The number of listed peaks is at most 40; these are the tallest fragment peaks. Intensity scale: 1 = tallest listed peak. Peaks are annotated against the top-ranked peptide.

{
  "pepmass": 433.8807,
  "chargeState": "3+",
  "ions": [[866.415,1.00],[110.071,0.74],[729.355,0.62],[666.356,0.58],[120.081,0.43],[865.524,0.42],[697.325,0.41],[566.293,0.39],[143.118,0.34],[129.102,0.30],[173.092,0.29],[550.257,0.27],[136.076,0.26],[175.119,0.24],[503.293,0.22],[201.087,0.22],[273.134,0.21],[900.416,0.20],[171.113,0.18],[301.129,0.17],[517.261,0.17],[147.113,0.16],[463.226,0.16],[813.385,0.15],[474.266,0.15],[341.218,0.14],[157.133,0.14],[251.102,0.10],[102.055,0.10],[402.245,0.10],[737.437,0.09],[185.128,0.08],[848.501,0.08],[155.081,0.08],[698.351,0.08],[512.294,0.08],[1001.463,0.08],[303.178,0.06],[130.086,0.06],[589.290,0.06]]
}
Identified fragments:
175.119  y1 +R
512.294  y4 +SHI
698.351  y6 +AD
813.385  y7 +D
900.416  y8 +S
1001.463  y9 +T
185.128  b2 +IA
157.133  a2
110.071  immonium H
Leading candidate: IANTSDADSHIR 0.99
Formula: C52H86N18O21; Precursor mass error: -0.9 ppm; Intensity explained: 19%; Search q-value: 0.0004; Order not shown by the fragments: I1-A2, A7-D8, S9-I11

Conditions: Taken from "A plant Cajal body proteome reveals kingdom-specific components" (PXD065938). The origin of the sample is Nicotiana benthamiana. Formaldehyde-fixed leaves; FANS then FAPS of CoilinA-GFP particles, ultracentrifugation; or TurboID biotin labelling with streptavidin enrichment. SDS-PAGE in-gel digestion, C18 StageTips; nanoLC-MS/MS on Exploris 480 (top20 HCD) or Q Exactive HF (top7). Digestion enzyme: trypsin. Fragments with a clear isotope pattern were recalculated as singly charged ions.